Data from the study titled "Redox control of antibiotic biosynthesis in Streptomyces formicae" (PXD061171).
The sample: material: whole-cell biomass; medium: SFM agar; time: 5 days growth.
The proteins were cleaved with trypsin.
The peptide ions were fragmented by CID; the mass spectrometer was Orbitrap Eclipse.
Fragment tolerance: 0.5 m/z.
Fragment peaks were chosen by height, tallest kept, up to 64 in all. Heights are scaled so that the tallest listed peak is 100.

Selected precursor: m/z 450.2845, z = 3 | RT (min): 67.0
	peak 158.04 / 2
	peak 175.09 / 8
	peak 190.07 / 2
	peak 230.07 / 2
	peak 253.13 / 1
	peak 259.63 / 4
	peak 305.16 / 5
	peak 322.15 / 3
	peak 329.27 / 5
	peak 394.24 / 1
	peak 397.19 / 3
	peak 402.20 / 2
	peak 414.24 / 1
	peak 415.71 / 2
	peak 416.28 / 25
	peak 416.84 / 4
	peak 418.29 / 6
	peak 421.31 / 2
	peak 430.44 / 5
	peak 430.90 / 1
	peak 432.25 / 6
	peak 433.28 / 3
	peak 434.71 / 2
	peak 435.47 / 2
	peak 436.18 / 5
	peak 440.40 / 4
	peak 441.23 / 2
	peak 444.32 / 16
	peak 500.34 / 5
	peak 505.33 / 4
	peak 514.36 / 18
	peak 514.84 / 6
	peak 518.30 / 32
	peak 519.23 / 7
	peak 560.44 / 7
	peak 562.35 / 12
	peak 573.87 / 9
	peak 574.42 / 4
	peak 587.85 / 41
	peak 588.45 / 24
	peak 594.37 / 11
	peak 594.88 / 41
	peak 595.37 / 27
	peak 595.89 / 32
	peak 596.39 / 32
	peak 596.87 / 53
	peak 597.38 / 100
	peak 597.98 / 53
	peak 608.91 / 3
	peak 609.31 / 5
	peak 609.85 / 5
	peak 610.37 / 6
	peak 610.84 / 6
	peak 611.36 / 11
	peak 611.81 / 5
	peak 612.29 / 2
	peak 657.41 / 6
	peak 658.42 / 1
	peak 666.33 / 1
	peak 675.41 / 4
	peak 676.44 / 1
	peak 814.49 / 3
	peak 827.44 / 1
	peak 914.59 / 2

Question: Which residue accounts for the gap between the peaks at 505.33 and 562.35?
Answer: The residue mass of glycine (G) is 57.02, which matches the gap of 57.02.

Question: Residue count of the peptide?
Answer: Number of residues: 9.

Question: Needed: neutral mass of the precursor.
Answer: M = (m/z − 1.00728) × 3 = 1347.832 Da.

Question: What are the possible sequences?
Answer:
- (+304.21)-LSGLRPVFR (0.99)

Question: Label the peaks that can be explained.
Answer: 587.85 b8^2+, 518.30 y4, 416.28 b5^2+, 514.36 b7^2+, 444.32 precursor-H2O^3+, 562.35 b3, 175.09 y1, 519.23 y4 isotope, 418.29 b1, 675.41 b4, 259.63 y4^2+, 505.33 b2, 322.15 y2, 158.04 y1-NH3, 421.31 y3, 676.44 b4 isotope

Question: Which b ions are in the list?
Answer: b1, b2, b3, b4, b5, b7 and b8.

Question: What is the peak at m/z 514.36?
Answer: The peak at m/z 514.36 is the ion b7^2+, which here means the first 7 residues (LSGLRPV), charge 2+.

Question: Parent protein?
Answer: acetyl-CoA C-acyltransferase (KY5_7306, A0A291QLH1), residues 231 to 239.